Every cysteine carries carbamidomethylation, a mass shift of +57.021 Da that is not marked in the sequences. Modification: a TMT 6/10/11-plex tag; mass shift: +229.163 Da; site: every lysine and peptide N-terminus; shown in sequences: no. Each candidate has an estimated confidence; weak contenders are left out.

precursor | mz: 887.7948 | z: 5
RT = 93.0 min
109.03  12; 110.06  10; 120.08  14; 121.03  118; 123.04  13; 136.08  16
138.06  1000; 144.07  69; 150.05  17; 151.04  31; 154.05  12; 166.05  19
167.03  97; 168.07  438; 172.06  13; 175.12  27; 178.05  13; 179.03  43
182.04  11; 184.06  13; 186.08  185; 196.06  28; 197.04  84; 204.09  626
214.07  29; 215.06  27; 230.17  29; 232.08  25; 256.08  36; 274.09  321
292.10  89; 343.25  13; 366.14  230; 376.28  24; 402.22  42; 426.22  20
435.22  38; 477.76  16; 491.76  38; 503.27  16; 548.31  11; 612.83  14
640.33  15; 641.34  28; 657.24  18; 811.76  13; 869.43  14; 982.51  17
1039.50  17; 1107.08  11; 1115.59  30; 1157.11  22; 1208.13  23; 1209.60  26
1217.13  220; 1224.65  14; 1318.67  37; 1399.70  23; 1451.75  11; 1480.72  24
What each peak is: 175.12 y1 +R | 402.22 b2 +GD | 503.27 b3 +T | 640.33 b4 +H | 869.43 b6 +TQ | 435.22 b6(2+) | 982.51 b7 +I | 491.76 b7(2+) | 548.31 b8(2+) +L | 1224.65 b9 +E | 612.83 b9(2+) | 641.34 b10(2+) +G | 426.22 b6-18(2+) | 138.06 ox HexNAc fragment | 144.07 ox HexNAc fragment | 168.07 ox HexNAc-2H2O | 186.08 ox HexNAc-H2O | 204.09 ox HexNAc | 274.09 ox NeuAc-H2O | 292.10 ox NeuAc | 366.14 ox HexHexNAc | 657.24 ox HexHexNAcNeuAc | 811.76 Y1(3+) | 1115.59 Y0(2+) | 1217.13 Y1(2+) | 1318.67 Y2(2+) | 1399.70 Y3(2+) | 1480.72 Y4(2+) | 120.08 imm(F) | 230.17 whole tag
Proposed peptide: GDTHTQILEGLGFN[+2204.7724]LTER
Est. probability: 0.90
Lower-ranked matches: none close
PTMs: an N-glycan of composition HexNAc4Hex5NeuAc2 on N14
Elemental formula: C178[13C]4H293N32[15N]O93
Calculated mass: 4433.9317 Da
Precursor error: +1.3 ppm
Intensity explained: 82%
Bond coverage: 9 of 17
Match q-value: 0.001

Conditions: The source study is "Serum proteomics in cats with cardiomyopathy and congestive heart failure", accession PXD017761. In terms of species, the sample is from Felis catus. The peptides come from proteins digested with trypsin. Spectra were acquired on Q Exactive.